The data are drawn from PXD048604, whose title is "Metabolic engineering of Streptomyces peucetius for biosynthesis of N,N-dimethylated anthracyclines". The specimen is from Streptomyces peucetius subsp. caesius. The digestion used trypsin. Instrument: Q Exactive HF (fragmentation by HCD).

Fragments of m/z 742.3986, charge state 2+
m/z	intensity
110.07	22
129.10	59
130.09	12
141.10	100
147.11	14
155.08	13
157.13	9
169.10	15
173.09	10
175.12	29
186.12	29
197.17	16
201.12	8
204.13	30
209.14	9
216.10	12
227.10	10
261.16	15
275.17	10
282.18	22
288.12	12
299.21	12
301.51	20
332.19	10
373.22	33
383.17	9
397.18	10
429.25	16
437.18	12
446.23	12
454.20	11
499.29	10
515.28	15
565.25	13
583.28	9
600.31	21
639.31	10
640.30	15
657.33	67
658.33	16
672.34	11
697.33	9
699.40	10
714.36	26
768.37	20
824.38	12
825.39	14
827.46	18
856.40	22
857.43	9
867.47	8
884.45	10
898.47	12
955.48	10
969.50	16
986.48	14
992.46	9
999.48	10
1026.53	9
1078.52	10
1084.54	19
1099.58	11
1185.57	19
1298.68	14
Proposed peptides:
  (+57.02)-KLTDALQGPGGNAGK (0.80)
  K(+57.02)LTDALQGPGGNAGK (0.10)
These differ only in where the modification sits.
From protein: Translation initiation factor IF-2 (infB, A0ABY6IDD9) | Observed mass: 1482.783 Da
Peak identities (first sequence):
y8 657.33
y1-H2O 129.10
y2 204.13
b1 186.12
b2-NH3 282.18
y7 600.31
y9-NH3 768.37
y13 1185.57
y12 1084.54
b7 827.46
y11 969.50
y8-NH3 640.30
b4 515.28
y1 147.11
y14 1298.68
y10 898.47
internal-TDA 288.12
y1-NH3 130.09
y5 446.23
b2 299.21
internal-PGGNAG 454.20
internal-PGGNA 397.18
y3 275.17
b6 699.40
y7-NH3 583.28
b8-NH3 867.47